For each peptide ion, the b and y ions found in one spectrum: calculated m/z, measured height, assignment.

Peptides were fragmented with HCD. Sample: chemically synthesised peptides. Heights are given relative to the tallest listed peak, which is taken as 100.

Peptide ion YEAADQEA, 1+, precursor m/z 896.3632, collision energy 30
219.098 6 y2
293.113 96 b2
347.156 16 y3
364.150 100 b3
435.187 19 b4
462.183 5 y4
550.214 27 b5
604.257 4 y6
678.273 12 b6
807.316 8 b7

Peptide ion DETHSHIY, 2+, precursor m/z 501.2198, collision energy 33
182.081 73 y1
245.077 39 b2
295.165 27 y2
328.661 13 y5 2+
346.124 4 b3
354.141 40 b6 2+
379.185 23 y6 2+
410.683 9 b7 2+
432.224 13 y3
483.183 15 b4
519.256 21 y4
570.215 39 b5
656.315 17 y5
707.274 100 b6
757.363 18 y6
820.358 9 b7

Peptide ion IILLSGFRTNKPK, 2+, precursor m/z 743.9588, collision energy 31
147.113 3 y1
227.175 21 b2
244.166 22 y2
340.259 12 b3
453.344 1 b4
517.791 2 y9 2+
574.333 4 y10 2+
630.875 14 y11 2+
670.906 2 b12 2+
687.417 4 y12 2+
744.465 100 b7
947.542 6 y8
1034.574 14 y9
1115.657 2 b10
1147.658 10 y10
1243.752 21 b11
1260.742 10 y11

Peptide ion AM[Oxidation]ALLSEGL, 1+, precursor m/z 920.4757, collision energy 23
290.117 31 b3
403.201 70 b4
516.285 100 b5
518.282 30 y5
603.317 31 b6
702.403 11 y7
732.360 65 b7
789.381 34 b8

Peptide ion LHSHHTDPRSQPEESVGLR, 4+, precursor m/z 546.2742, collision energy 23
251.150 25 b2
345.224 25 y3
414.691 50 b7 2+
508.243 38 b13 3+
531.325 25 y5
551.257 25 b14 3+
569.952 12 y15 3+
644.649 50 y17 3+
660.367 25 y6
677.857 100 y12 2+

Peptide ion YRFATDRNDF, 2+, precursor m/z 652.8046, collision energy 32
166.086 5 y1
281.113 4 y2
320.172 12 b2
455.730 13 b7 2+
467.240 2 b3
512.752 9 b8 2+
538.277 6 b4
551.257 24 y4
570.265 100 b9 2+
571.273 6 y9 2+
639.325 6 b5
666.284 4 y5
754.352 34 b6
767.332 8 y6
838.369 18 y7
985.437 37 y8